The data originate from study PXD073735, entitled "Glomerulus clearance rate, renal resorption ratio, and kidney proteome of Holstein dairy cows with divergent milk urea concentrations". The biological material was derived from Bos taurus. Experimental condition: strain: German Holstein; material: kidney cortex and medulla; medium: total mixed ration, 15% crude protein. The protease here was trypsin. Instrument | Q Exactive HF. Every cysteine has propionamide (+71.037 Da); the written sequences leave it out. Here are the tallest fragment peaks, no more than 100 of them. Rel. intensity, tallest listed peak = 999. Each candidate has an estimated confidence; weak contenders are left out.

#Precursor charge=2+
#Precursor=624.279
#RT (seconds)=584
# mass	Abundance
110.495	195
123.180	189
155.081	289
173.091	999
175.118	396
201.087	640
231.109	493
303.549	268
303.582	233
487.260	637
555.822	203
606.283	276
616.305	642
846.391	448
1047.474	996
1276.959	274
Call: AEGGSTEEGTGPR - high
Modifications: none
Formula: C48H78N16O23
Theoretical neutral mass: 1246.5426 Da
Intensity explained: 70%
Backbone bonds with an ion: 5 of 12
Protein match: Cleavage and polyadenylation specificity factor subunit 1 (CPSF1, Q10569)
Location: 914-926
Taxon: Bos taurus
Fragment matches: int(GP) at 155.08, a2 at 173.09, y1 at 175.12, b2 at 201.09, y5 at 487.26, y6 at 616.31, y8 at 846.39, y11 at 1047.47